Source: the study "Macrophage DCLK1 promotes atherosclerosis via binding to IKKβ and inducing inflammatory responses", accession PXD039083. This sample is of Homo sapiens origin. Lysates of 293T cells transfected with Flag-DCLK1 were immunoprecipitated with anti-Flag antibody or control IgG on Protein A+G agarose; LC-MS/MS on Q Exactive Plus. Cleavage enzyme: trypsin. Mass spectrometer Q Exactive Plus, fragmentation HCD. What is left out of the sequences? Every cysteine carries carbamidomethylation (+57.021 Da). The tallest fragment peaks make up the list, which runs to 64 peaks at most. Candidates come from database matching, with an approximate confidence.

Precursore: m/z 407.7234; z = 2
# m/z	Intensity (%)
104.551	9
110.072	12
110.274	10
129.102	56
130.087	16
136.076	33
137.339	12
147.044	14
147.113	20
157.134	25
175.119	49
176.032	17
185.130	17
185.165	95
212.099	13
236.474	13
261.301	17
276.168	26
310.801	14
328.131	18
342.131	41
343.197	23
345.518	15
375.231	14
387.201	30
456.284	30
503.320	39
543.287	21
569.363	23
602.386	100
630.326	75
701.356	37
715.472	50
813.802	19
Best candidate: LAGTEAPR, good, 95%
PTMs: none
Calculated monoisotopic mass: 813.4345 Da
Mass error: -2.7 ppm
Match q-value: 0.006
Precursor neutral mass: 813.432 Da
What each peak is: y6 = 630.326; y1 = 175.119; y7 = 701.356; a2 = 157.134; b4 = 343.197; b6 = 543.287; b2 = 185.130